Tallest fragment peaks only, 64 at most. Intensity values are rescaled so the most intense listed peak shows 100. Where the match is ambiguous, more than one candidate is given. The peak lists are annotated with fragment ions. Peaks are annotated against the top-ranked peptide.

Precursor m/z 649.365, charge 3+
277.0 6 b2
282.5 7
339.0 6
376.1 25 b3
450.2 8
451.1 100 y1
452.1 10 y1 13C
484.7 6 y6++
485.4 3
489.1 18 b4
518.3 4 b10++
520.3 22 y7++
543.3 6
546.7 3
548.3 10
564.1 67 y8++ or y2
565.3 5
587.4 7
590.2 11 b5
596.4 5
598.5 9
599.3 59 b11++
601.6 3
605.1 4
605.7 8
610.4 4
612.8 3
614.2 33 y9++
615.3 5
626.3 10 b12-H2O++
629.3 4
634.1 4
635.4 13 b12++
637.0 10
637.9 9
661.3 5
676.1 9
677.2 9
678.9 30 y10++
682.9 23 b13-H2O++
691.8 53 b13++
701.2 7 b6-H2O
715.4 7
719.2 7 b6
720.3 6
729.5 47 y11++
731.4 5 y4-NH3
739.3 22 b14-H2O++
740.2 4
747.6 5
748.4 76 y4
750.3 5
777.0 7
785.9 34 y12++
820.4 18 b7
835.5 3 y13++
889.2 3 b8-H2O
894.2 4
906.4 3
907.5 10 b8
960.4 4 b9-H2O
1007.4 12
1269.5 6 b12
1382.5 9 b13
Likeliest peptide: [Acetyl]-AYVLTETSAGYALLK[iTRAQ8plex]
Certainty: 99%
Other possibilities: -
Modified residues: acetylation on the N-terminus and an iTRAQ 8-plex tag on K15 | Calculated mass: 1945.0715 Da | Intensity explained: 79% | Protein: Nucleolar protein 58 (NOP58, Q12499) | Residues whose order the peaks leave open: A1-Y2

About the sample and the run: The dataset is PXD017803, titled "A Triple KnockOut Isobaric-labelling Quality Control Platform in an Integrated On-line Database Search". The biological material was derived from Saccharomyces cerevisiae. The study presents a quality control platform for isobaric-tag (TMTpro) quantification built on a Triple Knock-Out yeast digest standard, in which knockout channels reveal ratio compression from ion interference. Labelled standard digests are acquired with different acquisition methods to compare interference and instrument performance. Peptides were generated by digestion with trypsin. These are CID spectra. MS2 resolution: low (0.5 m/z tolerance).